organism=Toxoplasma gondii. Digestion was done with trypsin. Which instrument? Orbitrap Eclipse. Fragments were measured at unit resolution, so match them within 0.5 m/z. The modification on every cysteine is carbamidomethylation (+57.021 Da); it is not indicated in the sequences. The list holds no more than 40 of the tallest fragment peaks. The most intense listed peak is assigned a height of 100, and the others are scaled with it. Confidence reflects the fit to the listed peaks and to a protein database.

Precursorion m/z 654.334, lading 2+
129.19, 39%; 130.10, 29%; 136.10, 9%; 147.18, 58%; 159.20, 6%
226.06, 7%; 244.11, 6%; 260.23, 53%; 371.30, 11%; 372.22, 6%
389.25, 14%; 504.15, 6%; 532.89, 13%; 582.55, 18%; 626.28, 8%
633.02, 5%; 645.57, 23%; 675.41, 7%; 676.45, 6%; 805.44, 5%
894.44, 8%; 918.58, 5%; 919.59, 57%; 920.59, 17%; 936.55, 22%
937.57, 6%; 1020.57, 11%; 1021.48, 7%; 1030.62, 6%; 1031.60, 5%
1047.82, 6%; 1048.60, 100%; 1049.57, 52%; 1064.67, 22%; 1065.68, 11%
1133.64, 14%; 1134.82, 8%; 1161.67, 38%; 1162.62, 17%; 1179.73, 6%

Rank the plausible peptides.
GSVQFREDELK
Match confidence: 0.99
Competing matches: none close

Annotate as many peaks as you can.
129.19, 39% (y1-H2O); 130.10, 29% (?); 136.10, 9% (?); 147.18, 58% (y1); 159.20, 6% (?)
226.06, 7% (b3-H2O); 244.11, 6% (b3); 260.23, 53% (y2); 371.30, 11% (y3-H2O); 372.22, 6% (?)
389.25, 14% (y3); 504.15, 6% (?); 532.89, 13% (y8 2+); 582.55, 18% (y9 2+); 626.28, 8% (y10 2+)
633.02, 5% (?); 645.57, 23% (prec-H2O 2+); 675.41, 7% (b6); 676.45, 6% (?); 805.44, 5% (?)
894.44, 8% (?); 918.58, 5% (y7-H2O); 919.59, 57% (b8); 920.59, 17% (b8 iso1); 936.55, 22% (y7)
937.57, 6% (y7 iso1); 1020.57, 11% (a9); 1021.48, 7% (?); 1030.62, 6% (b9-H2O); 1031.60, 5% (?)
1047.82, 6% (?); 1048.60, 100% (b9); 1049.57, 52% (b9 iso1); 1064.67, 22% (y8); 1065.68, 11% (y8 iso1)
1133.64, 14% (a10); 1134.82, 8% (?); 1161.67, 38% (b10); 1162.62, 17% (b10 iso1); 1179.73, 6% (?)

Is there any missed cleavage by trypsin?
1, C-terminal to R6.